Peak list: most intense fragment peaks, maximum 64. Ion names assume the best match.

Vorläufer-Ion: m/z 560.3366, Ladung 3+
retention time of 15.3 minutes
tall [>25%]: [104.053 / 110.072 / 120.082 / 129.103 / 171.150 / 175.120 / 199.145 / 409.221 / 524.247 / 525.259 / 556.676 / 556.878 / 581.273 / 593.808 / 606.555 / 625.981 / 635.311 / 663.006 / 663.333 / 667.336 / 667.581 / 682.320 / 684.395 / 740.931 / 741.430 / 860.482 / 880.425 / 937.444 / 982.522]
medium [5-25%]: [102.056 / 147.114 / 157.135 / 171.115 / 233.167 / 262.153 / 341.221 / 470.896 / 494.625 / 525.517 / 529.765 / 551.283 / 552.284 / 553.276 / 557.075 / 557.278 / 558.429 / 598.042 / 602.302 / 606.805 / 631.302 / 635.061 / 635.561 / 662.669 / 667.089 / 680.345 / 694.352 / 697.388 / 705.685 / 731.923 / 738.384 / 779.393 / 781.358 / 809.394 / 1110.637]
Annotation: 147.114 y1 +K | 697.388 y6 | 982.522 y9 +GDL | 1110.637 y10 +K | 684.395 y13(2+) +GTV | 740.931 y14(2+) +I | 199.145 b2 +VV | 129.103 y1-18 | 731.923 y14-18(2+) | 171.150 a2 | 110.072 immonium H | 741.430 y14(2+)+i
Candidates, best first:
1) VVIGTVKGDLHDIGKK: fairly high, 90%
PTMs: none; Elemental formula: C75H131N21O22; Calculated monoisotopic mass: 1677.9778 Da; Error: +6.1 ppm; Source protein: Cobalamin (Vitamin B12)-binding domain protein (DEACI_1352, A0A8S0WN45); Protein positions: 90-105; Species: Acididesulfobacillus acetoxydans; Neutral mass: 1677.988 Da; Stretches of unproven order: G4-V6, G8-L10, H11-K15

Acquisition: The sample was sourced from Acididesulfobacillus acetoxydans. Recorded for this sample: strain: DSM 29876; material: cells; medium: anoxic basal medium with glycerol and yeast extract; time: mid-exponential phase; treatment: nitrate as electron acceptor (20 mM nitrate). Digestion was done with trypsin. MS/MS on Orbitrap Exploris 480, fragmentation by HCD.